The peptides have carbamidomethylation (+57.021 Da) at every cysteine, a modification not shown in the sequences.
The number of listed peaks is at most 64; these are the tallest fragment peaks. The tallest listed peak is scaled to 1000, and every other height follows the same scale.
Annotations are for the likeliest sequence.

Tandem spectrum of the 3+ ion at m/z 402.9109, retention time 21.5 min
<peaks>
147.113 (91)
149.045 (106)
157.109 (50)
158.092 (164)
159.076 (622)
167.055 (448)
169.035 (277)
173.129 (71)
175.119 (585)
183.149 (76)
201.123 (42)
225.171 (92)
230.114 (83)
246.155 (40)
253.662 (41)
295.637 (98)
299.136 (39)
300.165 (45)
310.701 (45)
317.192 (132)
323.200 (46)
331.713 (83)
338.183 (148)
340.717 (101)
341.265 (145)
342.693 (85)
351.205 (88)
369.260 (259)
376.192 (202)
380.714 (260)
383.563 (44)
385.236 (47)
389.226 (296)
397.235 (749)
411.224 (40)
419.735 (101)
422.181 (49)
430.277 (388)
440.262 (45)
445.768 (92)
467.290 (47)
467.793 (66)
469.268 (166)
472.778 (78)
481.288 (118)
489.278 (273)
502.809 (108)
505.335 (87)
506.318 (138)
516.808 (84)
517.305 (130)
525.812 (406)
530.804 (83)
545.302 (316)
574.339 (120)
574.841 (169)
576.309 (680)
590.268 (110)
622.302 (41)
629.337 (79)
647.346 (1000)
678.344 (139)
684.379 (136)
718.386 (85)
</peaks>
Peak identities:
175.119 y1 +R
246.155 y2 +A
317.192 y3 +A
430.277 y4 +L
545.302 y5 +D
351.205 y6^2+ +R
419.735 y7^2+ +H
469.268 y8^2+ +V
525.812 y9^2+ +L
369.260 b3 +RLV
506.318 b4 +H
253.662 b4^2+
331.713 b5^2+ +R
389.226 b6^2+ +D
445.768 b7^2+ +L
481.288 b8^2+ +A
516.808 b9^2+ +A
157.109 y1-H2O
158.092 y1-NH3
300.165 y3-NH3
684.379 y6-NH3
342.693 y6-NH3^2+
411.224 y7-NH3^2+
323.200 b5-NH3^2+
380.714 b6-NH3^2+
472.778 b8-NH3^2+
341.265 a3
397.235 prec-NH3^3+
Suggested sequence: RLVHRDLAAR - almost certain
Mods: none | Calculated monoisotopic mass: 1205.7105 Da | Matched intensity: 46% | Backbone bonds with an ion: 9 of 9

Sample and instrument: The material is from Homo sapiens. The sample: material: cells; genotype: wild type EGFR; extract: EGFR immunoprecipitate; method: AP-MS, Q Exactive. The enzyme used for digestion was trypsin. Peptides were fragmented with HCD.